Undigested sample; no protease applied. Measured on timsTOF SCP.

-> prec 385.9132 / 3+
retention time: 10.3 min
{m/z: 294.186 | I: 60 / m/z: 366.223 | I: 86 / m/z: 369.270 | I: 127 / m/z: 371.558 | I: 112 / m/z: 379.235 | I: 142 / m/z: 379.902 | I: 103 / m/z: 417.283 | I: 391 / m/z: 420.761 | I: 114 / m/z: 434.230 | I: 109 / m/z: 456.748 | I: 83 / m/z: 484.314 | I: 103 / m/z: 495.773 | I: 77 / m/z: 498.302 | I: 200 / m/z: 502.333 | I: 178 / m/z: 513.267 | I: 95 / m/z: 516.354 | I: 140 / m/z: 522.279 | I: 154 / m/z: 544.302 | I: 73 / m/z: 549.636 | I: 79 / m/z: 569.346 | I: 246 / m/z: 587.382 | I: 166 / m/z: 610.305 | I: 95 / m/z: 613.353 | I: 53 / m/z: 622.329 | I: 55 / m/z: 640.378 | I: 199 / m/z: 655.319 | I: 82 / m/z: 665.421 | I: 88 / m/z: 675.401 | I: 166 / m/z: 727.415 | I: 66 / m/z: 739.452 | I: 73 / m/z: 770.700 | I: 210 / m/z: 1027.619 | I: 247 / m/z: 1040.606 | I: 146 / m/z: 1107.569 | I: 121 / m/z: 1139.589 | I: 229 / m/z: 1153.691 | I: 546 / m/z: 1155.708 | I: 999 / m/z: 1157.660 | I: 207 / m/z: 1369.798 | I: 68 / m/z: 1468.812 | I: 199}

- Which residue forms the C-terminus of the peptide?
  That is lysine (K).

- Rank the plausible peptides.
  RVLEAAVAAKK (0.99)

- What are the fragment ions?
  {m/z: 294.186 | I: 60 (unassigned) / m/z: 366.223 | I: 86 (unassigned) / m/z: 369.270 | I: 127 (b3) / m/z: 371.558 | I: 112 (unassigned) / m/z: 379.235 | I: 142 (unassigned) / m/z: 379.902 | I: 103 (precursor-H2O³⁺) / m/z: 417.283 | I: 391 (y4) / m/z: 420.761 | I: 114 (unassigned) / m/z: 434.230 | I: 109 (unassigned) / m/z: 456.748 | I: 83 (unassigned) / m/z: 484.314 | I: 103 (unassigned) / m/z: 495.773 | I: 77 (unassigned) / m/z: 498.302 | I: 200 (b4) / m/z: 502.333 | I: 178 (unassigned) / m/z: 513.267 | I: 95 (unassigned) / m/z: 516.354 | I: 140 (y5) / m/z: 522.279 | I: 154 (unassigned) / m/z: 544.302 | I: 73 (unassigned) / m/z: 549.636 | I: 79 (unassigned) / m/z: 569.346 | I: 246 (b5) / m/z: 587.382 | I: 166 (y6) / m/z: 610.305 | I: 95 (unassigned) / m/z: 613.353 | I: 53 (unassigned) / m/z: 622.329 | I: 55 (unassigned) / m/z: 640.378 | I: 199 (b6) / m/z: 655.319 | I: 82 (unassigned) / m/z: 665.421 | I: 88 (unassigned) / m/z: 675.401 | I: 166 (unassigned) / m/z: 727.415 | I: 66 (unassigned) / m/z: 739.452 | I: 73 (b7) / m/z: 770.700 | I: 210 (unassigned) / m/z: 1027.619 | I: 247 (unassigned) / m/z: 1040.606 | I: 146 (unassigned) / m/z: 1107.569 | I: 121 (unassigned) / m/z: 1139.589 | I: 229 (unassigned) / m/z: 1153.691 | I: 546 (unassigned) / m/z: 1155.708 | I: 999 (precursor) / m/z: 1157.660 | I: 207 (unassigned) / m/z: 1369.798 | I: 68 (unassigned) / m/z: 1468.812 | I: 199 (unassigned)}

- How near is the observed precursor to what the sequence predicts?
  Calculated m/z 385.9118 implies an error of +3.7 ppm.